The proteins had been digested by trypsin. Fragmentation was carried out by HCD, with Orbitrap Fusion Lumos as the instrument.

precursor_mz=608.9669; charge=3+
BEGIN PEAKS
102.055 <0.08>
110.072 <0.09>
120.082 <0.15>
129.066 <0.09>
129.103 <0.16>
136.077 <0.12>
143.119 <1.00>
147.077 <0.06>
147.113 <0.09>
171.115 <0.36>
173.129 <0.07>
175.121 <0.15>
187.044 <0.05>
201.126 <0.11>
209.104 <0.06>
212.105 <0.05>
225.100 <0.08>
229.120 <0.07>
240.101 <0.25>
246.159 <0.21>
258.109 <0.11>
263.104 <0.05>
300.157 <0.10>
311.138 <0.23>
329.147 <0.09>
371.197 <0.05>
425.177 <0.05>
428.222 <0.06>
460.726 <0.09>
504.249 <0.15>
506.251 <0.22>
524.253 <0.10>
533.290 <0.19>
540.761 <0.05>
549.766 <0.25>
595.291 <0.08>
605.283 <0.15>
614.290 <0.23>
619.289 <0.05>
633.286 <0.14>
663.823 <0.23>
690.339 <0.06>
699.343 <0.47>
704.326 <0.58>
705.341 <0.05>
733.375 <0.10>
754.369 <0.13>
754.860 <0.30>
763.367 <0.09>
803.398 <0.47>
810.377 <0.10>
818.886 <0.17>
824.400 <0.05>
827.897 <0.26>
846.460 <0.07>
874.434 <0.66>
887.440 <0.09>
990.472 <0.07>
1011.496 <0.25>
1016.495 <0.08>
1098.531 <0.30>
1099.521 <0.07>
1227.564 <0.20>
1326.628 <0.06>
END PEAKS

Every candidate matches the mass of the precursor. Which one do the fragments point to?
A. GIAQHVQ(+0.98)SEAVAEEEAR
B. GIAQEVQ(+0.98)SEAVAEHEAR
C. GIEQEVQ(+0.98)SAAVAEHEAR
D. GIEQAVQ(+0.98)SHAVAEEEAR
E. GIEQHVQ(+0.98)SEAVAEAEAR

D
Tally of matched b and y ions: 9 for A, 12 for B, 8 for C, 21 for D and 10 for E.

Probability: 99%
Peak annotations:
  175.121 y1+
  246.159 y2+
  504.249 y4+
  633.286 y5+
  704.326 y6+
  803.398 y7+
  874.434 y8+
  1011.496 y9+
  506.251 y9++
  1098.531 y10+
  549.766 y10++
  1227.564 y11+
  614.290 y11++
  1326.628 y12+
  663.823 y12++
  699.343 y13++
  763.367 y14++
  827.897 y15++
  171.115 b2+
  300.157 b3+
  428.222 b4+
  540.761 y10-H2O++
  605.283 y11-H2O++
  690.339 y13-H2O++
  754.369 y14-H2O++
  754.860 y14-NH3++
  818.886 y15-H2O++
  143.119 a2+
  201.126 internal VQ(+0.98)-CO
  209.104 internal HA
  225.100 internal SH
  229.120 internal VQ(+0.98)
  240.101 internal EQ-H2O
  258.109 internal EQ
  311.138 internal EQA-H2O
  329.147 internal EQA
  371.197 internal IEQ
  102.055 imm E
  110.072 imm H